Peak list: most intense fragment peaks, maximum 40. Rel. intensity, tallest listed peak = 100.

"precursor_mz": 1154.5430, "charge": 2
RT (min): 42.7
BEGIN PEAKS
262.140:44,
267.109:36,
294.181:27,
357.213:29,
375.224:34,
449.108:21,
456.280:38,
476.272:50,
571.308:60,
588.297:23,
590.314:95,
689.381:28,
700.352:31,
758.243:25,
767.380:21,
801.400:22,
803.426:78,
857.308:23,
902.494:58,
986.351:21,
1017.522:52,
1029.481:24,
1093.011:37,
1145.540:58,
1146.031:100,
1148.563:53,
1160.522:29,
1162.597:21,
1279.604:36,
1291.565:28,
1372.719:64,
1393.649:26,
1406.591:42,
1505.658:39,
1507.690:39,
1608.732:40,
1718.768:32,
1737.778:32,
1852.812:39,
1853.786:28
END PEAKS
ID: KVEVDETNNMMDVNVNTLDK
Estimated confidence: 0.99
PTMs: none
Chemical formula: C94H158N26O37S2
Bonds covered: 16 of 19
Protein: Uncharacterized protein (PSYICH_LOCUS1754, A0A9P0CJC7)
Location: 67-86
Order taken from the database: K1-E3, D19-K20
Matched peaks: 1146.031 (p-NH3++), 590.314 (y5), 803.426 (y7), 571.308 (b5), 902.494 (y8), 1145.540 (p-H2O++), 1148.563 (y10), 1017.522 (y9), 476.272 (y4), 262.140 (y2), 1406.591 (b12), 1608.732 (y14), 1852.812 (y16), 1507.690 (y13), 1505.658 (b13), 456.280 (b4), 1279.604 (y11), 375.224 (y3), 1737.778 (y15), 1718.768 (b15), 700.352 (b6), 357.213 (b3), 1160.522 (b10), 689.381 (y6), 1291.565 (b11), 1393.649 (y12), 1029.481 (b9), 801.400 (b7)

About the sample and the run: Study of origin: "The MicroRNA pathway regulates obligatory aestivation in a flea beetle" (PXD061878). The specimen is from Psylliodes chrysocephalus. Proteolytic enzyme: trypsin. Instrument: Q Exactive, HCD.